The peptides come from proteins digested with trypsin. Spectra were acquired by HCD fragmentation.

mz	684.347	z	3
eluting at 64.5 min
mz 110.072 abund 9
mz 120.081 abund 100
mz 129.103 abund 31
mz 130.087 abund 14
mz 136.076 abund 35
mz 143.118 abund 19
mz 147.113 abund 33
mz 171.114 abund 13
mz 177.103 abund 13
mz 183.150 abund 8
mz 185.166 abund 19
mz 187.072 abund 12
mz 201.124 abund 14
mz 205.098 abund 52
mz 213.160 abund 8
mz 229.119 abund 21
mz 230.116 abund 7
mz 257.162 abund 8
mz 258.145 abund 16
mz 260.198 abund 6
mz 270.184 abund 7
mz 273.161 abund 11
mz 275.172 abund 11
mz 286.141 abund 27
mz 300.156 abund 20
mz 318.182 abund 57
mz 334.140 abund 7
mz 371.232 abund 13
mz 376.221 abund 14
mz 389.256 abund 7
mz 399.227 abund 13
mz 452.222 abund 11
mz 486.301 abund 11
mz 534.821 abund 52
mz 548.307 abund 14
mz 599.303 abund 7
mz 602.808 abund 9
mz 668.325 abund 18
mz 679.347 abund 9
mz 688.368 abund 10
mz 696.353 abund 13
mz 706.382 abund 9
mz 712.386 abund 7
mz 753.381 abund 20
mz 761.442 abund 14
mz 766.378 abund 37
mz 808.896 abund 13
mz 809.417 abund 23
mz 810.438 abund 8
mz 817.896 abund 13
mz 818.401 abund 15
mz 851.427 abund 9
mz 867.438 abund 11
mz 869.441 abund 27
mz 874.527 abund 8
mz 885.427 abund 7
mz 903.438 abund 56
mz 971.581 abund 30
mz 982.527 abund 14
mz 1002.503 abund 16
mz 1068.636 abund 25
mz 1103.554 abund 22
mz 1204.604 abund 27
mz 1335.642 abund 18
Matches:
1. FGIVEGLMTTVHSMTATQK (confidence 90%)
Elemental formula: C89H147N23O28S2; Residues the ladder does not order: F1-G2, G6-L7, T15-A16
Fragment assignments: 120.08 [Imm-F]; 318.18 [b(3)]; 903.44 [y(8)]; 205.10 [b(2)]; 766.38 [y(7)]; 147.11 [y(1)]; 129.10 [y(1)-H2O]; 1204.60 [y(11)]; 286.14 [internal-VEG]; 1103.55 [y(10)]; 229.12 [internal-VE]; 753.38 [y(14)++]; 300.16 [internal-EGL]; 185.17 [internal-IV-CO]; 143.12 [internal-GI-CO]; 1335.64 [y(12)]; 668.33 [y(12)++]; 1002.50 [y(9)]; 258.15 [y(2)-NH3]; 818.40 [y(15)++ isotope]; 130.09 [y(1)-NH3]; 201.12 [internal-TV]; 548.31 [y(5)]; 376.22 [y(3)]; 171.11 [internal-GI]; 817.90 [y(15)++]; 808.90 [y(15)-H2O++]; 399.23 [internal-GIVE]; 177.10 [a(2)]; 187.07 [internal-EG]; 867.44 [y(16)++]; 275.17 [y(2)]; 452.22 [y(8)++]; 110.07 [Imm-H]; 602.81 [y(11)++]; 679.35 [y(6)]; 213.16 [internal-IV]; 257.16 [y(2)-H2O]; 230.12 [internal-TQ]; 270.18 [internal-GIV]; 885.43 [y(8)-H2O]